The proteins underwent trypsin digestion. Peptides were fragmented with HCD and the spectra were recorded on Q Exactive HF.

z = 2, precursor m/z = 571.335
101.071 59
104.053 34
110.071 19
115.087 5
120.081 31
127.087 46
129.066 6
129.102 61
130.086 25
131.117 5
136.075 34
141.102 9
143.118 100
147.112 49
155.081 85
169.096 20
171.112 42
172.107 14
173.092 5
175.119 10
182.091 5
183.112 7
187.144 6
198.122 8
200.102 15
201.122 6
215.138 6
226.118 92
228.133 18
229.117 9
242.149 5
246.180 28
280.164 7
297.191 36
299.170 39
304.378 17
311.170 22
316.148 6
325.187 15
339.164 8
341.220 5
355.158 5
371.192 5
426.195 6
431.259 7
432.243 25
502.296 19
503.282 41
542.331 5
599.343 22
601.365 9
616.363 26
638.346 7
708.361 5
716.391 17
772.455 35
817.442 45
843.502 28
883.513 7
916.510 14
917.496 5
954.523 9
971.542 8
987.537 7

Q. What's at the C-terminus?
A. Lysine, K.

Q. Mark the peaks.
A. 147.11 [y1], 246.18 [y2], 432.24 [y4], 503.28 [y5], 616.36 [y6], 772.46 [y8], 843.50 [y9], 971.54 [y10], 171.11 [b2], 299.17 [b3], 129.10 [y1-18], 130.09 [y1-17], 599.34 [y6-17], 954.52 [y10-17], 143.12 [a2], 228.13 [int AGV], 242.15 [int LAG], 341.22 [int AGVL], 371.19 [int LAGE], 101.07 [Imm-Q]

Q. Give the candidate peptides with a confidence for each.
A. AVQAGVLAGEVK
Probability: 99%
Alternative assignments: n/a

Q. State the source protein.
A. Uncharacterized protein (PCOR1329_LOCUS51729, A0ABN9UVS5, Prorocentrum cordatum), residues 999 to 1010; it is shared, with other genes numbering 4.